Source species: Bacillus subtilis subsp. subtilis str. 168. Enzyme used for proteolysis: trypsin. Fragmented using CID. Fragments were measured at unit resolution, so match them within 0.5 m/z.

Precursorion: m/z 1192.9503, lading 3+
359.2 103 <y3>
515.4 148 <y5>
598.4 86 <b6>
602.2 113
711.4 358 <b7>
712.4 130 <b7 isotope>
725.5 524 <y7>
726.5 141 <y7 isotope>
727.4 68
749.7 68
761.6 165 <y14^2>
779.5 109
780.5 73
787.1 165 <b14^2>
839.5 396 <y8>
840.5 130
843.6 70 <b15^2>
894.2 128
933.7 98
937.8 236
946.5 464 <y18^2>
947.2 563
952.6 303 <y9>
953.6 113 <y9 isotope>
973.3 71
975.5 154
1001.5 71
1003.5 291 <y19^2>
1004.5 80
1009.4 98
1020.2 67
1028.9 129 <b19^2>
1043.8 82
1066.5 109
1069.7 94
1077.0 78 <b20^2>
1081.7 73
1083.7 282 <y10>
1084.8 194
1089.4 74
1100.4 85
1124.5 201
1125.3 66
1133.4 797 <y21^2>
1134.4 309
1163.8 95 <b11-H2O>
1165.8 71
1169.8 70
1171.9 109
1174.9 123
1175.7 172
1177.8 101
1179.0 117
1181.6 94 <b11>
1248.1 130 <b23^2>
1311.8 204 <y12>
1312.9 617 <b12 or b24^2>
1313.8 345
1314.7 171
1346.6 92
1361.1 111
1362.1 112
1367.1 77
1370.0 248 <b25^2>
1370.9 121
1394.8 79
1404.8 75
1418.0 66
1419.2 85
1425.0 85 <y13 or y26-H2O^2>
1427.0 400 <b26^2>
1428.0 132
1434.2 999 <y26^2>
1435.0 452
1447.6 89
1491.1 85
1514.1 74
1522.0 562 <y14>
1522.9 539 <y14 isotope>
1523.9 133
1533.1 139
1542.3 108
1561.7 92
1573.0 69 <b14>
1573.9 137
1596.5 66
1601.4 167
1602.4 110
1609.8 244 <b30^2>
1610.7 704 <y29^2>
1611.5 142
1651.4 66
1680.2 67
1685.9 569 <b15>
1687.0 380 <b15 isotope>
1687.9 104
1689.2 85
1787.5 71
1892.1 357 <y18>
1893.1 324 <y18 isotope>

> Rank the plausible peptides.
GVISKILPEEDMPYLPDGTPIDIMLNPLGVPSR
Chance of being right: 0.99

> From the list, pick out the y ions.
y3, y5, y7, y8, y9, y10, y12, y14, y18, y19, y21, y26 and y29.